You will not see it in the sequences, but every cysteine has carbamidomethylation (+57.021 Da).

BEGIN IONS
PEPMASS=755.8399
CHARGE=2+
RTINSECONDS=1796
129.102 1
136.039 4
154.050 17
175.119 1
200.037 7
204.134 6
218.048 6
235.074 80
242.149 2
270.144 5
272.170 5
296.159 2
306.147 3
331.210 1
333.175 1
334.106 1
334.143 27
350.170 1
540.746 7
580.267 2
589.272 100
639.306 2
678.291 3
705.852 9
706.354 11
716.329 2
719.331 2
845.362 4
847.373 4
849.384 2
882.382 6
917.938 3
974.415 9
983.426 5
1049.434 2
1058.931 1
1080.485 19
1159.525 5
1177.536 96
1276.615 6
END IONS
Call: SM[+15.9949]VPPTGFSEEEGK
Confidence: 99%
Other possibilities: none close
Mods: oxidation on M2
Protein: Brevican core protein (BCAN, Q96GW7)
Location: 438-451
Taxon: Homo sapiens
Order taken from the database: S1-M2, G7-F8, S9-E11, G13-K14
Peak identities: 589.272 is y11++ | 1177.536 is y11+ | 235.074 is b2+ | 334.143 is b3+ | 1080.485 is y10+ | 540.746 is y10++ | 1276.615 is y12+ | 204.134 is y2+ | 882.382 is y8+ | 270.144 is b3-CH4SO+ | 1159.525 is y11-H2O+ | 983.426 is y9+ | 306.147 is a3+ | 678.291 is y6+ | 580.267 is y11-H2O++ | 296.159 is int(PPT) | 129.102 is y1-H2O+ | 333.175 is y3+

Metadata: Sample species: Homo sapiens. Fragmentation method: HCD.